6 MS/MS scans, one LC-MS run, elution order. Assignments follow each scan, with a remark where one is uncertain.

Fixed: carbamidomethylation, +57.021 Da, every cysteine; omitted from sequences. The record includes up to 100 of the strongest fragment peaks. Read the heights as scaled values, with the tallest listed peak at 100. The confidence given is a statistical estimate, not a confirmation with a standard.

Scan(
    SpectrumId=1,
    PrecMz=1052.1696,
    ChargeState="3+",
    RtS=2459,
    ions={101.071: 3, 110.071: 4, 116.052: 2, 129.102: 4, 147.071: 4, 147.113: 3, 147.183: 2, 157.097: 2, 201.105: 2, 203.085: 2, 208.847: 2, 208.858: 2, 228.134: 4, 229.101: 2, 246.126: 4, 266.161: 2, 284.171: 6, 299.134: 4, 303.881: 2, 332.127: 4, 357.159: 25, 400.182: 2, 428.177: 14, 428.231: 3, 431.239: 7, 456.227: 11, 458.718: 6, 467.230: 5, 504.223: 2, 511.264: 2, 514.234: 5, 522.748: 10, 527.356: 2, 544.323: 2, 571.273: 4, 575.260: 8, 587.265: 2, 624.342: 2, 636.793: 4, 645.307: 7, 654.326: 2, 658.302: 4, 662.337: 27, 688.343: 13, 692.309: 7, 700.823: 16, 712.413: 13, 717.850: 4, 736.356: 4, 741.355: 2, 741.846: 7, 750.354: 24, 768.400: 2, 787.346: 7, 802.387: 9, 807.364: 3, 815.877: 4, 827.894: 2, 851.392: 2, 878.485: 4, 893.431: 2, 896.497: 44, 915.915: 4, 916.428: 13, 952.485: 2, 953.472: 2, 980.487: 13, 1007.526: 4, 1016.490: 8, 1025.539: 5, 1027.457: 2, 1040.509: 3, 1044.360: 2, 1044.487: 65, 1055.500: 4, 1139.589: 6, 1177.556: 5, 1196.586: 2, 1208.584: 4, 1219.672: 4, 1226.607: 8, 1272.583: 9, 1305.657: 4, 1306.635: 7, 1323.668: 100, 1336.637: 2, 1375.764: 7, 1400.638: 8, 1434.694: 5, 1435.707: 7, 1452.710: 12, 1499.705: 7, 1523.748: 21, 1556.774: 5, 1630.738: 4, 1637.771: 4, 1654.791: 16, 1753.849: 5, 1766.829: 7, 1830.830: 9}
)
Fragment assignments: 1323.668 y12 | 1044.487 b9 | 896.497 y8 | 662.337 y12^2 | 357.159 internal-QPM | 750.354 b13^2 | 1523.748 y14 | 700.823 b12^2 | 1654.791 y15 | 428.177 internal-EPSN | 916.428 b8 | 688.343 b6 | 712.413 y6 | 980.487 b9-64 | 1452.710 y13 | 456.227 internal-PMQV | 522.748 b9^2 | 1830.830 b16 | 802.387 b7 | 1272.583 b11 | 1226.607 y11 | 1400.638 b12 | 575.260 b5 | 1016.490 a9 | 1306.635 y12-17 | 1766.829 b16-64 | 1435.707 b13-64 | 1499.705 b13 | 431.239 y3 | 741.846 b13-17^2 | 692.309 b12-17^2 | 284.171 y2 | 1139.589 y10 | 458.718 b8^2 | 1025.539 y9 | 1753.849 y16 | 1434.694 y13-18 | 514.234 b9-17^2 | 1637.771 y15-17 | 1208.584 b11-64 | 1630.738 b14 | 110.071 Imm-H | 717.850 y13-18^2 | 1007.526 y9-18 | 1055.500 y19^2 | 658.302 internal-PMQVMA | 636.793 b11^2 | 129.102 y1-18 | 878.485 y8-18 | 332.127 internal-MAE | 571.273 b10^2 | 228.134 internal-LN | 815.877 b14^2 | 915.915 b16^2 | 1305.657 y12-18 | 299.134 internal-PSN | 101.071 Imm-Q | 807.364 b14-17^2 | 147.113 y1 | 851.392 b15^2 | 229.101 internal-PM | 1027.457 b9-17 | 624.342 b6-64 | 504.223 b4 | 827.894 y15^2 | 741.355 b13-18^2 | 544.323 y4 | 511.264 b5-64 | 201.105 internal-PM-28 | 1336.637 b12-64 | 587.265 internal-PMQVM | 266.161 y2-18 | 203.085 internal-MA
Plausible peptides: {"M(+15.99)REAALNNQPMQVMAEPSNEPSPALFHK isolated at M+1": "confident"}
PTMs: oxidation on M1; Formula: C134H213N39O43S3; Monoisotopic mass: 3152.4842 Da

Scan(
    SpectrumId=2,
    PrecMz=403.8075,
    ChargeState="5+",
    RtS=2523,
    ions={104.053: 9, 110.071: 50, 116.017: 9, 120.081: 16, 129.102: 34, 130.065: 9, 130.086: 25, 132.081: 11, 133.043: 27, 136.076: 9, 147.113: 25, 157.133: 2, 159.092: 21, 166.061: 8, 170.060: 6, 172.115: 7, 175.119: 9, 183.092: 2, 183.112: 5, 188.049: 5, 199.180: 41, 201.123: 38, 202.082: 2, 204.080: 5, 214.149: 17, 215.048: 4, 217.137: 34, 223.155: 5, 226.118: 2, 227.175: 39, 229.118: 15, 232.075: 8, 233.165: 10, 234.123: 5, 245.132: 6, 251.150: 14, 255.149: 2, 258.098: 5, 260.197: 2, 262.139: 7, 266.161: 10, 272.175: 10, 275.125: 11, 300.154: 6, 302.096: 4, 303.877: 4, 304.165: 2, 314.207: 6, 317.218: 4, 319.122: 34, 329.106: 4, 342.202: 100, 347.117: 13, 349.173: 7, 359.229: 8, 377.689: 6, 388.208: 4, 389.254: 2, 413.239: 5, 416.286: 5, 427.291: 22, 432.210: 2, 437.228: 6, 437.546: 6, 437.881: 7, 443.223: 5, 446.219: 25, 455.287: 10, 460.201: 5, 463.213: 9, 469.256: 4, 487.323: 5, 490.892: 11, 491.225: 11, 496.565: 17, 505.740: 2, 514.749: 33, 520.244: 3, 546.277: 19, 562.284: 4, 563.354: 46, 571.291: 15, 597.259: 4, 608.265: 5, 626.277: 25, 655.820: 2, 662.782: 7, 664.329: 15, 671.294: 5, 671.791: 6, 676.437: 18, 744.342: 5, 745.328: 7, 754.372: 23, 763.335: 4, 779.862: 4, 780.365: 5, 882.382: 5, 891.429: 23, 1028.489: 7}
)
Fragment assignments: 342.202 b3 | 110.071 Imm-H | 199.180 a2 | 227.175 b2 | 201.123 internal-LD-28 | 129.102 y1-18 | 319.122 internal-CW-28 | 514.749 y8^2 | 133.043 Imm-C(cam) | 626.277 y5 | 130.086 y1-17 | 147.113 y1 | 446.219 y7^2 | 754.372 y6 | 891.429 y7 | 427.291 a4 | 159.092 Imm-W | 496.565 y11^3 | 664.329 y10^2 | 229.118 internal-LD | 571.291 y9^2 | 251.150 internal-IH | 347.117 internal-CW | 275.125 internal-HH | 455.287 b4 | 266.161 internal-HK | 136.076 Imm-Y | 463.213 y4 | 232.075 internal-AC | 349.173 y3 | 1028.489 y8 | 262.139 y2 | 437.228 internal-WIH | 314.207 a3 | 377.689 y6^2 | 300.154 internal-DIA | 744.342 y11^2 | 204.080 internal-AC-28 | 413.239 internal-LDIA | 780.365 y12^2 isotope | 608.265 y5-18 | 460.201 internal-CWI | 223.155 internal-IH-28 | 443.223 y10^3 | 597.259 internal-CWIH | 388.208 internal-IHH | 562.284 y9-18^2 | 779.862 y12^2 | 520.244 y12^3 | 505.740 y8-18^2 | 202.082 internal-NS | 655.820 y10-17^2
Plausible peptides: {"LLDIACWIHHKYNSDK isolated at M+2": "confident"}
PTMs: only the fixed ones; Formula: C91H137N25O25S; Monoisotopic mass: 2011.9938 Da

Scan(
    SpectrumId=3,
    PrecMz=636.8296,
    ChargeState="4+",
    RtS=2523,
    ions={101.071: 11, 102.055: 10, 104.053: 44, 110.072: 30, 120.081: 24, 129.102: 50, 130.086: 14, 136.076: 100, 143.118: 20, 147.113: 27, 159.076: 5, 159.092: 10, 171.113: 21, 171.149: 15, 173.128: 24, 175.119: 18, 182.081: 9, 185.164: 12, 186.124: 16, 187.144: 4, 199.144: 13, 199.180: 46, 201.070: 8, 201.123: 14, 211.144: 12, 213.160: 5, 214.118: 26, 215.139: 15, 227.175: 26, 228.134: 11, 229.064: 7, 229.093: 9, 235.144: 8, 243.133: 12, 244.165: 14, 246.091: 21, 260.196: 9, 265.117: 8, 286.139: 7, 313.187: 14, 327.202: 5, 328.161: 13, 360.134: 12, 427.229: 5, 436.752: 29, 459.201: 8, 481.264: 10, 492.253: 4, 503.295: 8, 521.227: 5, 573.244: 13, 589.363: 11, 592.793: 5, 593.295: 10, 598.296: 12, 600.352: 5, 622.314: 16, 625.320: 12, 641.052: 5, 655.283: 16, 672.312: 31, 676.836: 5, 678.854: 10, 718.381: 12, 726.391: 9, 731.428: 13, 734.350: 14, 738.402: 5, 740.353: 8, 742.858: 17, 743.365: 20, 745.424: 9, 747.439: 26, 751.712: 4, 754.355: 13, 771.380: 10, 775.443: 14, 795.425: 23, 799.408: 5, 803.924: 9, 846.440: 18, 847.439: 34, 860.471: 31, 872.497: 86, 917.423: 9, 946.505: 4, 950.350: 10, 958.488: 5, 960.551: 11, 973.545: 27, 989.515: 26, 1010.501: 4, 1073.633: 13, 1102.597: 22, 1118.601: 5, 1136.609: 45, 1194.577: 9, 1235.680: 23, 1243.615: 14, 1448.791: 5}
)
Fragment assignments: 136.076 Imm-Y | 199.180 a2 | 104.053 Imm-M | 847.439 y7 isotope | 110.072 Imm-H | 227.175 b2 | 1235.680 b11-64 | 175.119 y1 | 846.440 y7 | 622.314 y10^2 | 1243.615 y10 | 718.381 y6 | 101.071 Imm-Q | 678.854 y11^2 | 803.924 y13^2 | 726.391 y12-18^2 | 503.295 y4 | 286.139 internal-VDA | 492.253 y8^2
Plausible peptides: {"LLVDAM(+15.99)NYHLLPYHQNTLQSR isolated at M+2": "fairly confident"}
PTMs: oxidation on M6; Formula: C113H176N32O33S; Monoisotopic mass: 2541.2798 Da

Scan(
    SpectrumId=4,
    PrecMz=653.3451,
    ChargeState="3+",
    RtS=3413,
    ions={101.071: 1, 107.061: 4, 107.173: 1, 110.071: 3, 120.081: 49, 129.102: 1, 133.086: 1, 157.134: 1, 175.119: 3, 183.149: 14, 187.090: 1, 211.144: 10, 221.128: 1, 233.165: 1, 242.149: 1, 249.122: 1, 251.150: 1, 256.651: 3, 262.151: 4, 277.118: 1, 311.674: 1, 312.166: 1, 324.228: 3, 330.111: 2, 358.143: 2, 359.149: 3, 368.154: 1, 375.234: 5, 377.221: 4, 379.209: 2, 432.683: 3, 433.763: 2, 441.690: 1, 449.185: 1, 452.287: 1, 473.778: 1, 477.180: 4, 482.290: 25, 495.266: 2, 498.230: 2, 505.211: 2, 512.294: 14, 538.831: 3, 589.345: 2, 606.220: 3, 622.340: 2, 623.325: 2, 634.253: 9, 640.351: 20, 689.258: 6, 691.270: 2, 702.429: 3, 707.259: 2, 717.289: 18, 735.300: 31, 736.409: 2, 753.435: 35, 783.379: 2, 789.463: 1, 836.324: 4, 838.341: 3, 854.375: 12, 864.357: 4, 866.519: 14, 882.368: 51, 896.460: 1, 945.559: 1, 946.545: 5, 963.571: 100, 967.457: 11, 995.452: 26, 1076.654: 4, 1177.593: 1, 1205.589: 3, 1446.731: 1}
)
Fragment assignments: 963.571 y8 | 882.368 b7 | 120.081 Imm-F | 753.435 y6 | 735.300 b6 | 995.452 b8 | 482.290 y8^2 | 640.351 y5 | 717.289 b6-18 | 183.149 internal-LP-28 | 512.294 y4 | 866.519 y7 | 854.375 a7 | 967.457 a8 | 211.144 internal-LP | 634.253 b5 | 946.545 y8-17 | 375.234 y3 | 864.357 b7-18 | 262.151 y2 | 1076.654 y9 | 377.221 y6^2 | 324.228 internal-LPI | 1205.589 b10 | 175.119 y1 | 110.071 Imm-H | 256.651 y4^2 | 538.831 y9^2 | 702.429 internal-PILQHI | 589.345 internal-PILQH | 623.325 y5-17 | 505.211 b4 | 433.763 y7^2 | 358.143 b3 | 495.266 y4-17 | 379.209 internal-LQH | 622.340 y5-18 | 736.409 y6-17 | 221.128 internal-TF-28 | 452.287 internal-PILQ | 1446.731 b12 | 945.559 y8-18 | 249.122 internal-TF | 277.118 internal-FE | 312.166 y5-17^2 | 311.674 y5-18^2 | 101.071 Imm-Q | 251.150 internal-HI | 242.149 internal-LQ | 1177.593 a10 | 473.778 y8-17^2
Plausible peptides: {"M(+15.99)LD(-18.01)FETFLPILQHISR": "leaning", "M(+15.99)LDFE(-18.01)TFLPILQHISR": "doubtful"}
The doubt is over which residue is modified.

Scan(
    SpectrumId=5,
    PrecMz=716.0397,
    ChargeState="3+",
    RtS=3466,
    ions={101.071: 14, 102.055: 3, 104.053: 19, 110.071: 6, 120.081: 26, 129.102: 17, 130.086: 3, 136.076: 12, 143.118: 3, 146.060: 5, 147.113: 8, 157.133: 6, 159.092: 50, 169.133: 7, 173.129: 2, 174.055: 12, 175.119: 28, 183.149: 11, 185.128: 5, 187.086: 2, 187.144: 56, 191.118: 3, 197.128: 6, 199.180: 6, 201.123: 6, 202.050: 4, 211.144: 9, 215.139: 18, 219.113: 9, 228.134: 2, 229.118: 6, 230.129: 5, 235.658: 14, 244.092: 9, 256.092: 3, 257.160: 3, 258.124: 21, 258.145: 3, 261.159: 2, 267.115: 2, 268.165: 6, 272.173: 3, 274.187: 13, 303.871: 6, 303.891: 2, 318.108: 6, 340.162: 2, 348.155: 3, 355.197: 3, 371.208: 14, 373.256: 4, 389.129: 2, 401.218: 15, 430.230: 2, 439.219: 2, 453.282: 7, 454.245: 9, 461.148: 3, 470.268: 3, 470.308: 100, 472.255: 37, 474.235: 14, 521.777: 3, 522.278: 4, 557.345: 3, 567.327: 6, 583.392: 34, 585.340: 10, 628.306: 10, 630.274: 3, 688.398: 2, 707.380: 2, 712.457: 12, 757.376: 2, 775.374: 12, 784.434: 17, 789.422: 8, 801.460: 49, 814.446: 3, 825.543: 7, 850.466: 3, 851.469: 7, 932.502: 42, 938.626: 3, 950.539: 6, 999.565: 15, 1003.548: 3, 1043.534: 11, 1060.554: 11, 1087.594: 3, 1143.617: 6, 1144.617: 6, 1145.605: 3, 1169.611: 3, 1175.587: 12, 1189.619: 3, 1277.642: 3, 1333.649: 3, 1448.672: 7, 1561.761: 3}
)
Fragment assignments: 470.308 y4 | 187.144 a2 | 159.092 Imm-W | 801.460 y6 | 932.502 y7 | 472.255 b4 | 583.392 y5 | 175.119 y1 | 258.124 internal-WA | 104.053 Imm-M | 215.139 b2 | 784.434 y6-17 | 401.218 b3 | 101.071 Imm-Q | 371.208 internal-LWA | 235.658 y4^2 | 274.187 y2 | 1175.587 y9 | 1043.534 y8-17 | 1060.554 y8 | 183.149 internal-LP-28 | 585.340 b5 | 454.245 b4-18 | 244.092 internal-DQ | 211.144 internal-LP | 453.282 y4-17 | 1448.672 y12 | 567.327 b5-18 | 201.123 internal-LD-28 | 157.133 internal-AI-28 | 197.128 b2-18 | 229.118 internal-LD | 230.129 internal-WA-28 | 185.128 internal-AI | 373.256 y3 | 257.160 y2-17 | 1333.649 y11 | 557.345 a5 | 1561.761 y13 | 389.129 internal-DGTD
Plausible peptides: {"TLWAILDGTDQMW(+31.99)LPVVR": "fairly confident"}
PTMs: dioxidation on W13; Formula: C98H152N24O28S; Monoisotopic mass: 2145.0929 Da; Precursor error: +2.1 ppm

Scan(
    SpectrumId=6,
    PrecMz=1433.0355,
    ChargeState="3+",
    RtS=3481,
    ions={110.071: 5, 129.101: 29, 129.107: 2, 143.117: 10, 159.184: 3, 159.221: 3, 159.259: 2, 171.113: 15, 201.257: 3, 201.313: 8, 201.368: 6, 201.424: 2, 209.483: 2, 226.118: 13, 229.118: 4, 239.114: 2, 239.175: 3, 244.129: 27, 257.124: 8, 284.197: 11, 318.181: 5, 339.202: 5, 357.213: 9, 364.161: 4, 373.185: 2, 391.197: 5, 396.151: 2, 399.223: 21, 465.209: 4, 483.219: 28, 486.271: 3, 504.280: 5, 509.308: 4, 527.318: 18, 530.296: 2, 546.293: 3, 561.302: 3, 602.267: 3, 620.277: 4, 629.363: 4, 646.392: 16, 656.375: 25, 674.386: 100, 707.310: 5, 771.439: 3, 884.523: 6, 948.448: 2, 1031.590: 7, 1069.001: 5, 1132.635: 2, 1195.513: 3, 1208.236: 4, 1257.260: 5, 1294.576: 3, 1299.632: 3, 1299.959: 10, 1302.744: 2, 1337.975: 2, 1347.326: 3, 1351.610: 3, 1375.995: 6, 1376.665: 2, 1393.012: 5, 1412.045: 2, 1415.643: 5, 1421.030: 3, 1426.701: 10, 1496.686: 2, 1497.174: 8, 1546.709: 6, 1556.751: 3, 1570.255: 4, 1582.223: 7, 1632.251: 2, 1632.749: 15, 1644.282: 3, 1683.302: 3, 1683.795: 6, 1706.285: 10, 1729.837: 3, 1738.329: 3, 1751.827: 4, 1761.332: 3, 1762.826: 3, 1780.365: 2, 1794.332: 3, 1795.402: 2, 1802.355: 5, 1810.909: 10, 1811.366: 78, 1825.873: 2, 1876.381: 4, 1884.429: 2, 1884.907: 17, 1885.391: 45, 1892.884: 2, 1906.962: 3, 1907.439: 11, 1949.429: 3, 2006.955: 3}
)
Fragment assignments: 674.386 b6 | 1811.366 y30^2 | 483.219 y4 | 244.129 internal-DK | 656.375 b6-18 | 399.223 b4 | 527.318 b5 | 1884.907 y31^2 | 646.392 a6 | 1632.749 y27^2 | 171.113 b2 | 284.197 b3 | 143.117 a2 | 1426.701 prec-17^3 | 1706.285 y28^2 | 357.213 internal-LDK | 1497.174 y24^2 | 257.124 y2 | 1031.590 b9 | 1582.223 y26^2 | 1546.709 y25^2 | 884.523 b8 | 110.071 Imm-H | 707.310 y6 | 1802.355 y30-18^2 | 391.197 internal-DKF | 504.280 internal-LDKF | 1069.001 y18^2 | 1415.643 y23^2 | 629.363 internal-PLFTAV | 465.209 y4-18 | 509.308 b5-18 | 1876.381 y31-17^2 | 620.277 y5 | 229.118 internal-LD | 364.161 internal-HPE | 1762.826 y29^2 | 771.439 b7 | 1195.513 y10 | 1351.610 y22^2 | 602.267 y5-18 | 1302.744 b12 | 1132.635 b10 | 239.114 y2-18 | 373.185 internal-ESR | 530.296 internal-PLFTA | 948.448 y8
Plausible peptides: {"GLLDKFPLFTAVYQICYESRPVQ(+0.98)EMLSCLQSHPEHT isolated at M+2": "tentative", "GLLDKFPLFTAVYQ(+0.98)ICYESRPVQEMLSCLQSHPEHT isolated at M+2": "doubtful"}

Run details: Source species: Homo sapiens. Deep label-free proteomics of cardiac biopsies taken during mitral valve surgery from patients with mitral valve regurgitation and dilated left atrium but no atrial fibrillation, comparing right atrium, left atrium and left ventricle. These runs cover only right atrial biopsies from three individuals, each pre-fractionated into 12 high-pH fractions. Recorded for this sample: material: right atrium biopsy; clinical group: mitral valve regurgitation; fraction: 6. For digestion, trypsin was used. The measurements used Q Exactive as the mass spectrometer and HCD for fragmentation.